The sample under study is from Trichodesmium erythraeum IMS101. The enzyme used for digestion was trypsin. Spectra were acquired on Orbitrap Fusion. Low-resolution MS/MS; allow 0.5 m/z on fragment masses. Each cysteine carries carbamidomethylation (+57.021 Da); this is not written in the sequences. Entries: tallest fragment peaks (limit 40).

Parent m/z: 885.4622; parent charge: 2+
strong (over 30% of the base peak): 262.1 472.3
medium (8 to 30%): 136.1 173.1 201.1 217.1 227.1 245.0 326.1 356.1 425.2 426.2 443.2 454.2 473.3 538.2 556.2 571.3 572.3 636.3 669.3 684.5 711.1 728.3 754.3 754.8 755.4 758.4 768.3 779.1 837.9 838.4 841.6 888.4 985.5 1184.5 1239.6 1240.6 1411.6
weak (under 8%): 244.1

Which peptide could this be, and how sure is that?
{"SLENSPEESLIVPIDK": 0.99}

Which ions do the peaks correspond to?
173.1,a2+
201.1,b2+
244.1,y2-H2O+
245.0,y2-NH3+
262.1,y2+
426.2,b4-H2O+
454.2,y4-H2O+
472.3,y4+
473.3,y4+ M+1
571.3,y5+
572.3,y5+ M+1
684.5,y6+
1239.6,y11+
1240.6,y11+ M+1

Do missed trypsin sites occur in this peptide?
Missed sites: 0.